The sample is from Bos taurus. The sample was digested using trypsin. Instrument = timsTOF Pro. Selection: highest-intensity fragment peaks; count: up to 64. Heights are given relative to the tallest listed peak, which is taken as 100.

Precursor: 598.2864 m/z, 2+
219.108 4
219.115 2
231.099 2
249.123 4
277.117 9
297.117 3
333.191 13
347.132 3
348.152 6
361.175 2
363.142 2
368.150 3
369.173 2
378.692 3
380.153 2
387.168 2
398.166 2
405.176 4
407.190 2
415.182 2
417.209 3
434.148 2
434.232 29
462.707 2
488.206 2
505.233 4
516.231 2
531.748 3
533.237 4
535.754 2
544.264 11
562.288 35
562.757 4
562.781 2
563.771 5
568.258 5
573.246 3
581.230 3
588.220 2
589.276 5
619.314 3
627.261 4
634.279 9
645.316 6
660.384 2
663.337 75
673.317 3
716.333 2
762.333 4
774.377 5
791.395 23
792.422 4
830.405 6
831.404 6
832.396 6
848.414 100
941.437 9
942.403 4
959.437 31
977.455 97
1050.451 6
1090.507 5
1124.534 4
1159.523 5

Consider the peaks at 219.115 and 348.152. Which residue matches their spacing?
Gap: 129.037 | Match: glutamate (E) | Residue mass: 129.043

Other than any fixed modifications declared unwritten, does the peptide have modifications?
Modifications to report: none.

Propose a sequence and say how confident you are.
1. AFEGQTQTGTR | almost certain

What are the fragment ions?
219.12: b2, 249.12: internal FE-CO, 277.12: internal FE, 333.19: y3, 348.15: b3, 387.17: b4-H2O, 405.18: b4, 417.21: y4-NH3, 434.23: y4, 505.23: a5, 533.24: b5, 562.29: y5, 562.78: y10^2+, 589.28: prec-H2O^2+, 634.28: b6, 645.32: y6-H2O, 663.34: y6, 762.33: b7, 774.38: y7-NH3, 791.40: y7, 830.41: y8-H2O, 831.40: y8-NH3, 848.41: y8, 959.44: y9-H2O, 977.46: y9, 1124.53: y10

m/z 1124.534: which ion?
The peak at m/z 1124.534 comes from y10, that is, the last 10 residues (FEGQTQTGTR), charge 1+.